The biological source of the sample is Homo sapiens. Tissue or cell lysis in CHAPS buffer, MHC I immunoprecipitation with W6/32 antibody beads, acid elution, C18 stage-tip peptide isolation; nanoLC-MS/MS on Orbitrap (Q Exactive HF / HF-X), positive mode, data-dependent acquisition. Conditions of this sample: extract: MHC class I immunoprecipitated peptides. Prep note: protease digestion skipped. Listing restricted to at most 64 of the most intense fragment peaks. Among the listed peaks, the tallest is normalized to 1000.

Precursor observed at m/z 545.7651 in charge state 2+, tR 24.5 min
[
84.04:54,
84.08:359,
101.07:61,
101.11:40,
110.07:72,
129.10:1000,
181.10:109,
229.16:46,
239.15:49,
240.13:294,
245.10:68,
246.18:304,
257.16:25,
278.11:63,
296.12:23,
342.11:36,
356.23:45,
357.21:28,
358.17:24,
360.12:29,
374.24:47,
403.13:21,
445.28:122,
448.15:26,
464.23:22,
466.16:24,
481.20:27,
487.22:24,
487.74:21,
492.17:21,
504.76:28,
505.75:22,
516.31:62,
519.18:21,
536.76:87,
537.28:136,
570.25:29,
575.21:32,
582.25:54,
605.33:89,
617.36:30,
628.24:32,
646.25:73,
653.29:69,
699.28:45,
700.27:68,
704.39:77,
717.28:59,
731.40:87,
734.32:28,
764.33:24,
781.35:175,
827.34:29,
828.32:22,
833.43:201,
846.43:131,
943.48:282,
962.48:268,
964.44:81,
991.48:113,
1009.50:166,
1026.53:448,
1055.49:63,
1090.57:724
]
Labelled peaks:
  246.18 y2
  374.24 y3
  445.28 y4
  516.31 y5
  617.36 y6
  731.40 y7
  846.43 y8
  943.48 y9
  245.10 b2
  360.12 b3
  575.21 b5
  646.25 b6
  717.28 b7
  487.22 b9^2+
  229.16 y2-17
  356.23 y3-18
  357.21 y3-17
  181.10 b2-64
  296.12 b3-64
  342.11 b3-18
  582.25 b6-64
  628.24 b6-18
  653.29 b7-64
  699.28 b7-18
  700.27 b7-17
  781.35 b8-64
  827.34 b8-18
  828.32 b8-17
  536.76 prec-18^2+
  358.17 int NTAA
  570.25 int PDNTAA
  84.04 immonium Q-17
  84.08 immonium K-17
  101.07 immonium Q
  101.11 immonium K
Candidate: M(+15.99)PDNTAAQKV
Certainty: 99%
Formula: C44H75N13O17S
Calculated monoisotopic mass: 1089.5125 Da
Precursor mass error: +2.9 ppm
Intensity explained: 40%
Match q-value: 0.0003
Precursor neutral mass: 1089.516 Da
Residues whose order the peaks leave open: none
Probable co-eluting peptide: KEEVTTREV [z=2] - y5 605.33, y6 704.39, y7 833.43, y8 962.48